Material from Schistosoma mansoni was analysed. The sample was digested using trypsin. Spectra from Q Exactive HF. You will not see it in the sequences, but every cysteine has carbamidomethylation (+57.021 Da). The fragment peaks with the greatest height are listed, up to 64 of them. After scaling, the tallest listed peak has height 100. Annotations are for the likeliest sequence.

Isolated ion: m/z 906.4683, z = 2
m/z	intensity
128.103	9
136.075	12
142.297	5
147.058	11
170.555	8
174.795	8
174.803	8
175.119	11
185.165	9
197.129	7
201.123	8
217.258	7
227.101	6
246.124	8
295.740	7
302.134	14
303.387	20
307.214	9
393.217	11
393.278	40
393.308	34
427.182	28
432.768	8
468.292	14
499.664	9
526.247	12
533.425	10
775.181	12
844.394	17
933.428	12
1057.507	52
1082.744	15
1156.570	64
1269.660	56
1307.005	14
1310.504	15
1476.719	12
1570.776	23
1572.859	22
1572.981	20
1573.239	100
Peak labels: y(1) +R 175.119, y(4) +PPV 468.292, y(7) +ECS 844.394, y(9) +NV 1057.507, y(10) +V 1156.570, y(11) +L 1269.660, y(14) +SDV 1570.776, b(4)-NH3 427.182, b(5)-NH3 526.247, int SDV 302.134
Top candidate: QLSDVLVNVECSPPVR
Certainty: high
Modifications: only the fixed ones | Elemental formula: C77H130N22O26S | Precursor mass error: -1.5 ppm | Backbone bonds with an ion: 7 of 15 | Neutral mass: 1810.922 Da | Stretches of unproven order: Q1-L2, S3-V5, N8-V9, E10-S12, P13-V15